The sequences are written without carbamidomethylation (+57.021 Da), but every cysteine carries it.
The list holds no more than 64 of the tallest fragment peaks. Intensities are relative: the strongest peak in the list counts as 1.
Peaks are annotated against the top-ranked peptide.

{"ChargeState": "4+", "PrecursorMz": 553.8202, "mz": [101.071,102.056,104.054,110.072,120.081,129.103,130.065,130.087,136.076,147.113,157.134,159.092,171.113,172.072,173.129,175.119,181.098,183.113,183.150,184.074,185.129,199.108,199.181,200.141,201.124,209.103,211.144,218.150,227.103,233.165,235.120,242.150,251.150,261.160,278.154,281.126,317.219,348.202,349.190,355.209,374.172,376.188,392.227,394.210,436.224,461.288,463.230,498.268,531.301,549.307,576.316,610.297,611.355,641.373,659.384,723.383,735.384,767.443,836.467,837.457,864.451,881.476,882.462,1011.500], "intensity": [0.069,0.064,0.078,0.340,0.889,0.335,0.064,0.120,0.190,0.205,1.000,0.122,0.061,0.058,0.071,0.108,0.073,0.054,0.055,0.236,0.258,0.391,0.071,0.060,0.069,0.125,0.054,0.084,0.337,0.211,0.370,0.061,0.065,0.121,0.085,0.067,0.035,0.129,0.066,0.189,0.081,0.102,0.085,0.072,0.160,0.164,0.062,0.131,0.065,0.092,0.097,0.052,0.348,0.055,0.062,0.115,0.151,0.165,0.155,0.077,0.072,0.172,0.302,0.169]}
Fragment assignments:
- y1 +K, 147.11
- y2 +A, 218.15
- y3 +H, 355.21
- y4 +E(+14.02), 498.27
- y5 +L, 611.36
- y7 +GV, 767.44
- b2 +AI, 185.13
- y1-H2O, 129.10
- y1-NH3, 130.09
- y2-H2O, 200.14
- y2-NH3, 201.12
- y8-NH3, 864.45
- a2, 157.13
- internal PT-CO, 171.11
- internal NG, 172.07
- internal PT-H2O, 181.10
- internal LP-CO, 183.15
- internal PT, 199.11
- internal HA, 209.10
- internal LP, 211.14
- internal IF-CO, 233.17
- internal PH, 235.12
- internal HL, 251.15
- internal IF, 261.16
- internal E(+14.02)H, 281.13
- internal PHL, 348.20
- internal FLD, 376.19
- internal LE(+14.02)H, 394.21
- internal PHLL, 461.29
- internal LDPH, 463.23
- internal PHLLPT, 659.38
- Imm-H, 110.07
- Imm-F, 120.08
First choice: AIFLDPHLLPTLNGVLE(+14.02)HAK
How sure: 0.40
Competing matches: none found

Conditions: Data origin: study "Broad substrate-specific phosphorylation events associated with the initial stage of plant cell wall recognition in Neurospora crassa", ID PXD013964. This one is from Neurospora crassa. Experimental condition: strain: FGSC 2489; genotype: wild type; medium: Vogel's salts, pre-grown on 2% sucrose; treatment: D-galacturonic acid + L-rhamnose; dose: 1 mM each; time: 2 minute. Proteins were cut into peptides with trypsin. Mass spectrometer used: Q Exactive.